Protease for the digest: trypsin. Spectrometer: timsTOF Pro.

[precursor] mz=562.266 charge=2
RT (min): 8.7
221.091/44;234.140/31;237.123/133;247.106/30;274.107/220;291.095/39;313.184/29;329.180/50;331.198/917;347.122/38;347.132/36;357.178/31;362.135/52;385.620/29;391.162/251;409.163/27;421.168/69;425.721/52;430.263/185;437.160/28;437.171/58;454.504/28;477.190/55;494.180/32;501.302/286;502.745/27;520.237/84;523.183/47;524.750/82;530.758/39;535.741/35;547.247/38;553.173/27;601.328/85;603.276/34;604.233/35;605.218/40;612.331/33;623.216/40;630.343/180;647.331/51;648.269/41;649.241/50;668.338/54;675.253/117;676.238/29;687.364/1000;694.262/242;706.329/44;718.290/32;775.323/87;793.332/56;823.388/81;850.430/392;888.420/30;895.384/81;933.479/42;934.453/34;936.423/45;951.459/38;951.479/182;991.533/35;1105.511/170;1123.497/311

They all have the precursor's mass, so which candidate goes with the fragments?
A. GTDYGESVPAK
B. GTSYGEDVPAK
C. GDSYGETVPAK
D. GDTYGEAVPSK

Option D: GDTYGEAVPSK. b and y ions with a match: 8 for A, 0 for B, 1 for C and 14 for D.

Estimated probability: 99%
Peak labels:
int. YG 221.091
y2 234.140
b3 274.107
y3-H2O 313.184
y3 331.198
int. GEAV 357.178
int. YGEA 421.168
y8++ 425.721
y4 430.263
b4 437.171
b5 494.180
y5 501.302
y10-H2O++ 524.750
b6-H2O 605.218
y6-H2O 612.331
y6 630.343
y7 687.364
b7 694.262
b8-H2O 775.323
b8 793.332
y8 850.430
y9-H2O 933.479
y9-NH3 934.453
y9 951.479